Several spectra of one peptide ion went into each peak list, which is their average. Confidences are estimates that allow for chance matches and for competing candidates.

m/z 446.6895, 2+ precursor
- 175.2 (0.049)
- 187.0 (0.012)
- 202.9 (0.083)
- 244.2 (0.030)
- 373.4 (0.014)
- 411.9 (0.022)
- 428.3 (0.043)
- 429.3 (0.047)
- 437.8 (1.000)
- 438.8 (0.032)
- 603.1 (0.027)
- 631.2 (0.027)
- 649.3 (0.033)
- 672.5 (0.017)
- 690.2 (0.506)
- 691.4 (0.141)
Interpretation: AMSDDEPK (confidence 0.98)
Formula: C35H57N9O16S
Calculated monoisotopic mass: 891.3644 Da
Backbone bonds with an ion: 3 of 7
Protein match: Sec-independent protein translocase protein TatA (tatA, P69428)
Taxon: Escherichia coli
Fragment assignments: 175.2 -> a2 | 202.9 -> b2 | 244.2 -> y2 | 437.8 -> precursor-H2O++ | 603.1 -> y5 | 631.2 -> b6-H2O | 649.3 -> b6 | 690.2 -> y6

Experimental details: The biological source of the sample is Escherichia coli. Acquired with CID fragmentation. Low-resolution MS/MS; allow 0.5 m/z on fragment masses.